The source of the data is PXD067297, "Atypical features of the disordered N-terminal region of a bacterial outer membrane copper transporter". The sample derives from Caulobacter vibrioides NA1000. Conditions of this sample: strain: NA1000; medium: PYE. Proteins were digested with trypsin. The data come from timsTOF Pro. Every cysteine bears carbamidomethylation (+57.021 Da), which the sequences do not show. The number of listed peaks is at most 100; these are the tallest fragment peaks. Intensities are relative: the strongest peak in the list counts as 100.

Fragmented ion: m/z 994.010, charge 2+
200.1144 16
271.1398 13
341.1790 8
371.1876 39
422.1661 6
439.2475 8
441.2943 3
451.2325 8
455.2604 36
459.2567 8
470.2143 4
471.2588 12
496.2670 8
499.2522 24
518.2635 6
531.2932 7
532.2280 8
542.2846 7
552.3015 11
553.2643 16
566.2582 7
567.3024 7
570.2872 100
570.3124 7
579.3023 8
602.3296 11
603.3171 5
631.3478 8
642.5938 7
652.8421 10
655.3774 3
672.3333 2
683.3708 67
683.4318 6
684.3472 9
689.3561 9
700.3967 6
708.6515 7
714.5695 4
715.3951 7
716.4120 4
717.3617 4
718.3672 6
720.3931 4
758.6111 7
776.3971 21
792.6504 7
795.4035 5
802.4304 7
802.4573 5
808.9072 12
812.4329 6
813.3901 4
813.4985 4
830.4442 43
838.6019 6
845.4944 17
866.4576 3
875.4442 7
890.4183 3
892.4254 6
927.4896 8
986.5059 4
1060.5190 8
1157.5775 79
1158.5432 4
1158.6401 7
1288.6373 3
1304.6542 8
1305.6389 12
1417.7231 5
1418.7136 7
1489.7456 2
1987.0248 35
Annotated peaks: 890.4183 [y8], 1060.5190 [y10 +AV], 1157.5775 [y11 +P], 579.3023 [y11²⁺], 1304.6542 [y12 +F], 1417.7231 [y13 +I], 808.9072 [y15²⁺ +QA], 371.1876 [b4], 499.2522 [b5 +Q], 570.2872 [b6 +A], 683.3708 [b7 +I], 830.4442 [b8 +F], 927.4896 [b9 +P], 553.2643 [b6-NH3], 812.4329 [b8-H2O], 471.2588 [a5], 655.3774 [a7], 271.1398 [int AAQ]
Plausible peptides:
1. DIAAQAIFPAVDPLDSTSR (0.90)
PTMs: none
Formula: C87H139N23O30
Share of listed intensity explained: 50%
Bond coverage: 7 of 18
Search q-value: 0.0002
From protein: ATP synthase subunit beta (atpD, Q9A2V9)
Protein positions: 400-418
Residues the ladder does not order: D1-A4, A10-V11, D12-R19